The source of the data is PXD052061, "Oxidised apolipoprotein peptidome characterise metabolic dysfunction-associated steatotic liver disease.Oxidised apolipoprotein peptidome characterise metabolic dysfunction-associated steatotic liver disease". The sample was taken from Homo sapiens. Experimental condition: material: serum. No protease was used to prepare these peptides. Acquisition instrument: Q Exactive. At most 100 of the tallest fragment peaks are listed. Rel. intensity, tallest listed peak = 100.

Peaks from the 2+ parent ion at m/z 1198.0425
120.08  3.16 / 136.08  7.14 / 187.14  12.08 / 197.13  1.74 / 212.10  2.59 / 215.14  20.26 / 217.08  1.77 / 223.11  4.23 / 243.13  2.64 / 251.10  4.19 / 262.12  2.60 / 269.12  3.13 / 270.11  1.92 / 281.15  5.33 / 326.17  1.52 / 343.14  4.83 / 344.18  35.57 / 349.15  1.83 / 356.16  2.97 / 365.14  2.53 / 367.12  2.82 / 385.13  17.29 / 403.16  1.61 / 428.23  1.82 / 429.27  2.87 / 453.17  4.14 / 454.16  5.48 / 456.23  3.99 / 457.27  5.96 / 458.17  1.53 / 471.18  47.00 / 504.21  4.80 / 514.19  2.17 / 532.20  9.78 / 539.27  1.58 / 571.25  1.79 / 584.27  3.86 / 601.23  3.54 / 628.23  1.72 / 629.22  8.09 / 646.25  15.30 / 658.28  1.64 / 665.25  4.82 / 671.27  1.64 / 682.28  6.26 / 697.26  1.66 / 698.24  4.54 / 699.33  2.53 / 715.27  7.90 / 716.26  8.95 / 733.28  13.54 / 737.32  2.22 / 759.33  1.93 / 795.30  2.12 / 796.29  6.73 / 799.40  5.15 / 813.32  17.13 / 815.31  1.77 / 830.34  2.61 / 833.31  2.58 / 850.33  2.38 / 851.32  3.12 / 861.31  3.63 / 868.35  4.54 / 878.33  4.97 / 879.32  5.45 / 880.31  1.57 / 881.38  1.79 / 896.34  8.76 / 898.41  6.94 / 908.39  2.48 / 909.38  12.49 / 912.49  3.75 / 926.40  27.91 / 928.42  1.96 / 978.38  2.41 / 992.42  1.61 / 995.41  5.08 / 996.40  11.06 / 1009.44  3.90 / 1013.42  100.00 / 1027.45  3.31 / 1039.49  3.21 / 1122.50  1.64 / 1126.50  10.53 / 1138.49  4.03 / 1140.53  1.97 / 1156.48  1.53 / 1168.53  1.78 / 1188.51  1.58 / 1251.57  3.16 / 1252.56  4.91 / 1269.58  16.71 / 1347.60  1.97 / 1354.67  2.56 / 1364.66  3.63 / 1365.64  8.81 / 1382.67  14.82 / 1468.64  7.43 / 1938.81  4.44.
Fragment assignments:
281.15: y2+ +YV
1013.42: y9+
1126.50: y10+ +I
1468.64: y13+ +PNM
1938.81: y18+
215.14: b2+ +TL
344.18: b3+ +E
457.27: b4+ +I
1269.58: b12+
1382.67: b13+ +I
995.41: y9-H2O+
996.40: y9-NH3+
197.13: b2-H2O+
326.17: b3-H2O+
1251.57: b12-H2O+
1252.56: b12-NH3+
1364.66: b13-H2O+
1365.64: b13-NH3+
187.14: a2+
429.27: a4+
1354.67: a13+
212.10: int PN
223.11: int SY-CO
243.13: int LE
251.10: int SY
262.12: int FN
269.12: int PGN
270.11: int PDG
343.14: int PNM
349.15: int FNS
356.16: int PGNS
365.14: int NSY
385.13: int PDGD
456.23: int PNMI
458.17: int DPNM
471.18: int PGNSD
532.20: int PDGDF
646.25: int PDGDFN
120.08: F immonium
136.08: Y immonium
Top hit: TLEIPGNSDPNMIPDGDFNSYV
Est. probability: 0.90
Modifications: none
Share of listed intensity explained: 61%
Bonds covered: 7 of 21
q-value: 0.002